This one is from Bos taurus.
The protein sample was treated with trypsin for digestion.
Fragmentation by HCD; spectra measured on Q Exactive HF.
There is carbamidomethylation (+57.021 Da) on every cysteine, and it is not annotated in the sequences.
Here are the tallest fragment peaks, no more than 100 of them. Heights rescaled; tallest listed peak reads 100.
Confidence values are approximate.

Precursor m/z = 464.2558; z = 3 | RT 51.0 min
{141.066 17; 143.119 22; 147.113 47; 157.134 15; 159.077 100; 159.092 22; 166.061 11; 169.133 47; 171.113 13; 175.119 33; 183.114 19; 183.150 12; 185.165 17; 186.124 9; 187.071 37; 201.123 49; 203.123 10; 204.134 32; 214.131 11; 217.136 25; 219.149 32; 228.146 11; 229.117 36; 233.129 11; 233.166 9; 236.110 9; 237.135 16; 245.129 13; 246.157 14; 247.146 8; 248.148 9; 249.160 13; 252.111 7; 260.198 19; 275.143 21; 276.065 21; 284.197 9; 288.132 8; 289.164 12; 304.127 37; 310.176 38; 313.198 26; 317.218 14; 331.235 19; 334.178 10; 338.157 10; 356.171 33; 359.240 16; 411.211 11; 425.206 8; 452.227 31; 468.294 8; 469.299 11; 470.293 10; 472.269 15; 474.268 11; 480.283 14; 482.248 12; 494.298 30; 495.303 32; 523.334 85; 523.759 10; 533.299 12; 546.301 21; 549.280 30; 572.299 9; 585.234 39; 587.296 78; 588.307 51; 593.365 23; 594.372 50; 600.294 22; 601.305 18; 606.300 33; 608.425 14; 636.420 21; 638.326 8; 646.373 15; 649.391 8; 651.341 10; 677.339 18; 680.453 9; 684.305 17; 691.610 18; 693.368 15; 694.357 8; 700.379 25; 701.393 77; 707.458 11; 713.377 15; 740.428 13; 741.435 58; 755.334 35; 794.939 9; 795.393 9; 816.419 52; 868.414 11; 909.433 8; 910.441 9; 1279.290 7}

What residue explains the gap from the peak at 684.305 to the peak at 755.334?
The gap amounts to 71.029; the matching residue is alanine (A) at residue mass 71.037.

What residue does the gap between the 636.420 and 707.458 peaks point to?
Measured gap 71.038 versus residue mass 71.037: a match to alanine (A).

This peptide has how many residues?
12 residues long.

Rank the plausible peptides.
GRVPLLAVCDYK
Confidence in the match: firm

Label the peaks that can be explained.
523.334 [b5+], 147.113 [y1+], 585.234 [y4+], 310.176 [y2+], 755.334 [y6+], 313.198 [b3+], 636.420 [b6+], 684.305 [y5+], 608.425 [a6+], 482.248 [y8-H2O++], 707.458 [b7+], 868.414 [y7+], 214.131 [b2+], 425.206 [y3+]
Likely co-fragmented peptide: AFHPFIAGPYNR (3+, m/z 463.91): 175.119 [y1+], 289.164 [y2+], 356.171 [b3+], 452.227 [y3+], 549.280 [y4+], 600.294 [b5+], 606.300 [y5+], 677.339 [y6+], 713.377 [b6+]